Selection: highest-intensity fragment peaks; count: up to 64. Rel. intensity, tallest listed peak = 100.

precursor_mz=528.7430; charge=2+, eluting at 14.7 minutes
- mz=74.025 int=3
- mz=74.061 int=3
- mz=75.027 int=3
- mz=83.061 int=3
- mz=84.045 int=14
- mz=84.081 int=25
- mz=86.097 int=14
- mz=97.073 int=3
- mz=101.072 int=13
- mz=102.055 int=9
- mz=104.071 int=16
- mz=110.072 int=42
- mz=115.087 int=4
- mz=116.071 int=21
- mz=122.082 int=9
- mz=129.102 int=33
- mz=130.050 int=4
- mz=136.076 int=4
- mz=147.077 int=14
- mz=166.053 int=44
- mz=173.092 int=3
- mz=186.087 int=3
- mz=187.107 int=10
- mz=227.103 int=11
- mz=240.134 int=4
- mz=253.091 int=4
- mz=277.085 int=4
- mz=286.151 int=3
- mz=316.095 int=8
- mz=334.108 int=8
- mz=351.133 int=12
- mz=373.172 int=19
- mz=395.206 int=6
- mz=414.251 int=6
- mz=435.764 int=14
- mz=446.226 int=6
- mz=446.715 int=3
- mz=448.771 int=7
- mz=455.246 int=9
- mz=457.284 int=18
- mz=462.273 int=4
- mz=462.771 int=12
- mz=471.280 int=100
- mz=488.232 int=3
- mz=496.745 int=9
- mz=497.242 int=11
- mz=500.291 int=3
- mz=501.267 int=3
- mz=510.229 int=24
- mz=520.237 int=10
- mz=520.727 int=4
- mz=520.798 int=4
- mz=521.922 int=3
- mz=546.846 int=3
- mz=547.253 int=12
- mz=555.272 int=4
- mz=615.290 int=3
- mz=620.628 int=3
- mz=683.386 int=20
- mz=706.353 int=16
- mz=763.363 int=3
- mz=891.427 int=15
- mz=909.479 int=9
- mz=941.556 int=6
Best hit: KEHDPVGQM(+15.99), 0.99
Mods: oxidation on M9; Elemental formula: C43H69N13O16S; Monoisotopic mass: 1055.4706 Da; Share of listed intensity explained: 38%; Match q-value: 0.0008
Assigned peaks: 84.05 immonium E-H2O | 84.08 immonium K-NH3 | 101.07 immonium Q | 102.06 immonium E | 110.07 immonium H | 166.05 y1+ | 240.13 b2-H2O+ | 277.09 y2-NH3+ | 334.11 y3-NH3+ | 351.13 y3+ | 395.21 b3+ | 446.23 b8++ | 496.75 p-CH4SO++ | 510.23 b4+ | 520.24 p-NH3++ | 547.25 y5+ | 706.35 b6+ | 763.36 b7+ | 891.43 b8+

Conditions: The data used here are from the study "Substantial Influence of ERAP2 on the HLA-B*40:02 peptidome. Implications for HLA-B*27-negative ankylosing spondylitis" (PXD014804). The sample was sourced from Homo sapiens. Was there a digestion step? No, the peptides were measured without protease treatment. Mass spectrometer Q Exactive, fragmentation HCD.